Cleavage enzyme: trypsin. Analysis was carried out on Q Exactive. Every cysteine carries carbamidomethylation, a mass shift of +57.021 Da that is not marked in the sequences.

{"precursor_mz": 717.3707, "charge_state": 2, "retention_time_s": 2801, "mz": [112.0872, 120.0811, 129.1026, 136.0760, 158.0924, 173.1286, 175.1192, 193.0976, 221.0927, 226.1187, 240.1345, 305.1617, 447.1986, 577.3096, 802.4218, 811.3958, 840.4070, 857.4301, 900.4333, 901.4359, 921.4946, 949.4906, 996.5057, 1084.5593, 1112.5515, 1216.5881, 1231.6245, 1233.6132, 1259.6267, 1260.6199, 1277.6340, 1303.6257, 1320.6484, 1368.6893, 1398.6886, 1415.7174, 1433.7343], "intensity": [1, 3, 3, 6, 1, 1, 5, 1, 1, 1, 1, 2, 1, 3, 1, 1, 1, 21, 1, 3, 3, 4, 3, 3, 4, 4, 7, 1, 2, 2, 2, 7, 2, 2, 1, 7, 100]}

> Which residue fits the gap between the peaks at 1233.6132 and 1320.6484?
The gap equals 87.0352 and corresponds to serine (S), which has a residue mass of 87.0320.

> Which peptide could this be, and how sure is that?
1) LSGYRPQFYFR, very strong, 99%

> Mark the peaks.
- imm(R-NH3), 112.0872
- imm(F), 120.0811
- imm(Y), 136.0760
- y_1-NH3, 158.0924
- a_2, 173.1286
- y_1, 175.1192
- b_3-H2O, 240.1345
- y_2-NH3, 305.1617
- b_5, 577.3096
- b_7, 802.4218
- y_6-NH3, 840.4070
- y_6, 857.4301
- a_8, 921.4946
- b_8, 949.4906
- y_7-NH3, 996.5057
- a_9, 1084.5593
- b_9, 1112.5515
- y_9-NH3, 1216.5881
- a_10, 1231.6245
- y_9, 1233.6132
- b_10, 1259.6267
- b_10 isotope, 1260.6199
- y_10-NH3, 1303.6257
- y_10, 1320.6484
- prec, 1433.7343

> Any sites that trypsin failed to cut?
No missed sites.

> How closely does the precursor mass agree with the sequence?
Calc. m/z 717.3699, error +1.2 ppm.